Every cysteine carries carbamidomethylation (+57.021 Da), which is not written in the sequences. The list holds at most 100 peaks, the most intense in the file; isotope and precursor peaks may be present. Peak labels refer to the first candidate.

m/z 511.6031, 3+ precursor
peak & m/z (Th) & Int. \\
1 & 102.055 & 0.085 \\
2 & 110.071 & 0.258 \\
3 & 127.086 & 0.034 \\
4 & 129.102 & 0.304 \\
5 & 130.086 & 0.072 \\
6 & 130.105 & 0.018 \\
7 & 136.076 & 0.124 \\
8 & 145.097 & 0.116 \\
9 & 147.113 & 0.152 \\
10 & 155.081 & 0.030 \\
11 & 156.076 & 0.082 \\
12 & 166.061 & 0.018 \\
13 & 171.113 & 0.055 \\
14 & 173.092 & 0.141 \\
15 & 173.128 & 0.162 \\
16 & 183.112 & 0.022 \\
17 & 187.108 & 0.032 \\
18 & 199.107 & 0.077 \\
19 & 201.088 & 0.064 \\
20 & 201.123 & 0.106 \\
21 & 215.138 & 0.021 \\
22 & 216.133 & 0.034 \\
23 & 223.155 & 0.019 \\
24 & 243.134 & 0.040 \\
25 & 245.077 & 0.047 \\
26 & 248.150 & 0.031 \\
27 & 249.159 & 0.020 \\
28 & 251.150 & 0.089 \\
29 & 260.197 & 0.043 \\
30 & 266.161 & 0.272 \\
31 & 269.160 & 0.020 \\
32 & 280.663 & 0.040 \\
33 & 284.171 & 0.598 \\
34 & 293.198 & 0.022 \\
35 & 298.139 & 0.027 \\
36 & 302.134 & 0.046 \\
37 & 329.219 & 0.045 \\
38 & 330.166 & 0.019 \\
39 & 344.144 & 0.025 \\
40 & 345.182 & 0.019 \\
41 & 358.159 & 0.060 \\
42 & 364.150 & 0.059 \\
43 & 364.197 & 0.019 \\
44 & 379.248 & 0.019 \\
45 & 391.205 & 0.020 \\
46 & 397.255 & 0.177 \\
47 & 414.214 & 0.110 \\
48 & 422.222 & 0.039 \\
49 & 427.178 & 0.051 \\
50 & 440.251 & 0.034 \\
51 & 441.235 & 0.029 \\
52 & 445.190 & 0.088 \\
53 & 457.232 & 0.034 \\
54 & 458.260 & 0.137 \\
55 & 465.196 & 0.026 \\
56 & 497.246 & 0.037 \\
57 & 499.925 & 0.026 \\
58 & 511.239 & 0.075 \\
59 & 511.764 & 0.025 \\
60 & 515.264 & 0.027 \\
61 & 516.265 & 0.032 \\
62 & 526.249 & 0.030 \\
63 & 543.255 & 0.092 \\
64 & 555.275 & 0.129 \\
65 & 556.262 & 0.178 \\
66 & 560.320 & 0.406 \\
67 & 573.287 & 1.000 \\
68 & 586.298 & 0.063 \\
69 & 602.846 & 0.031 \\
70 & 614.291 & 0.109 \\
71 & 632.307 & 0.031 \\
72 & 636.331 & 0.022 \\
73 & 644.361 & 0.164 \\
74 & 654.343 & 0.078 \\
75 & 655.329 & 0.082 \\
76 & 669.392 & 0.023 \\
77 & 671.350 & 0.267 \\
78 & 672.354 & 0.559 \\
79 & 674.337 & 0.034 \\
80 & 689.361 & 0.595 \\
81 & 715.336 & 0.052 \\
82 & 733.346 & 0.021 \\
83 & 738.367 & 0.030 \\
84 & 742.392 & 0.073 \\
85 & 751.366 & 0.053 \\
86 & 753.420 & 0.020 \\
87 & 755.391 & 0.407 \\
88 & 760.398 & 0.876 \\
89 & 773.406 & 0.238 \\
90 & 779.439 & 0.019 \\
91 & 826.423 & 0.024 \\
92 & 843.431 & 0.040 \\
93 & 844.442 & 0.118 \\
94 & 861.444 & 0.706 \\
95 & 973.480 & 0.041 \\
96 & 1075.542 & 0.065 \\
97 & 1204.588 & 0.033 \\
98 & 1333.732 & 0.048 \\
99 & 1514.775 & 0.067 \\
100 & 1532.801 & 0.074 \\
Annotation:
- 147.113: y1
- 284.171: y2
- 397.255: y3
- 560.320: y4
- 280.663: y4^2
- 689.361: y5
- 345.182: y5^2
- 760.398: y6
- 861.444: y7
- 1075.542: y9
- 1204.588: y10
- 216.133: b2
- 329.219: b3
- 458.260: b4
- 573.287: b5
- 672.354: b6
- 773.406: b7
- 844.442: b8
- 973.480: b9
- 129.102: y1-H2O
- 130.086: y1-NH3
- 266.161: y2-H2O
- 671.350: y5-H2O
- 742.392: y6-H2O
- 843.431: y7-H2O
- 422.222: y7-H2O^2
- 199.107: b2-NH3
- 440.251: b4-H2O
- 441.235: b4-NH3
- 555.275: b5-H2O
- 556.262: b5-NH3
- 654.343: b6-H2O
- 655.329: b6-NH3
- 755.391: b7-H2O
- 826.423: b8-H2O
- 414.214: b8-NH3^2
- 644.361: a6
- 1532.801: precursor
- 145.097: int TA-CO
- 155.081: int TA-H2O
- 173.092: int TA
- 173.128: int SL-CO
- 183.112: int SL-H2O
- 201.088: int AE
- 201.123: int SL
- 215.138: int LE-CO
- 223.155: int IH-CO
- 243.134: int LE
- 245.077: int ED
- 251.150: int IH
- 302.134: int TAE
- 330.166: int SLE
- 344.144: int EDV
- 358.159: int LED
- 364.150: int AEY
- 445.190: int SLED
- 465.196: int TAEY
- 543.255: int EYIH
- 102.055: Imm-E
- 110.071: Imm-H
- 136.076: Imm-Y
- 130.105: y1-H2O+i
Likeliest peptide: KSLEDVTAEYIHK
Reliability: confident
Modifications: none
Theoretical neutral mass: 1531.7882 Da
Intensity explained: 88%
Backbone bonds with an ion: 11 of 12

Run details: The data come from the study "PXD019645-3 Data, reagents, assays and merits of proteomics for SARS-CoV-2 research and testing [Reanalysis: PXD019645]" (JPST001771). Recorded for this sample: material: cells. Enzymatic digestion was performed using trypsin. Spectra were acquired on Orbitrap Fusion Lumos.